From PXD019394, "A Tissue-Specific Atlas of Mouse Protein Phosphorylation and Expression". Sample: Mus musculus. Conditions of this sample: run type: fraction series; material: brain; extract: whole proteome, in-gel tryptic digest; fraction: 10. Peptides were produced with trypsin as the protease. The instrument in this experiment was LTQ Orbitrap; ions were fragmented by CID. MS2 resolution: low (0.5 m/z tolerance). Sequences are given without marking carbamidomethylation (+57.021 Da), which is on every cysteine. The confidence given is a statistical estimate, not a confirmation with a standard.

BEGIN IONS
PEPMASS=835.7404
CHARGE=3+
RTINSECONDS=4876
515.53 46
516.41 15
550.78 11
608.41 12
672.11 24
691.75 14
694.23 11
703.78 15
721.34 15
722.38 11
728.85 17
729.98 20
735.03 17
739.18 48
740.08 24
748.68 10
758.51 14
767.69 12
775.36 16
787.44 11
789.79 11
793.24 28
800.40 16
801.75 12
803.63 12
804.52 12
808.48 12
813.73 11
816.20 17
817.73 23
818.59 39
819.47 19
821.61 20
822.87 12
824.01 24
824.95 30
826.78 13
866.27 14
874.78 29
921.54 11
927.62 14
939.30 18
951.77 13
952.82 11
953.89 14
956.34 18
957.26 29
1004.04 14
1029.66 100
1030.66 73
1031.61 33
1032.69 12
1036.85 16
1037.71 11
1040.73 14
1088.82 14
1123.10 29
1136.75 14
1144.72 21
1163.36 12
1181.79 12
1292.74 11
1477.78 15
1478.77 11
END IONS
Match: NFSVFYYEIQNAPEQACLLAK (confidence 0.90)
Molecular formula: C115H169N27O34S
Calculated mass: 2504.2046 Da
Precursor error: -2.1 ppm
Matched intensity: 33%
Bonds covered: 11 of 20
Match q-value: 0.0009
Peptide ends: one end was not made by the enzyme
Stretches of unproven order: N1-F5, Q10-N11, Q15-A16, C17-L19, A20-K21
Explained peaks: 803.63 -> y7, 515.53 -> y9^2+, 550.78 -> y10^2+, 672.11 -> y12^2+, 728.85 -> y13^2+, 793.24 -> y14^2+, 874.78 -> y15^2+, 956.34 -> y16^2+, 758.51 -> b6, 921.54 -> b7, 1163.36 -> b9, 739.18 -> b12^2+, 787.44 -> b13^2+, 951.77 -> b16^2+, 1144.72 -> b19^2+, 1029.66 -> y9 or y17^2+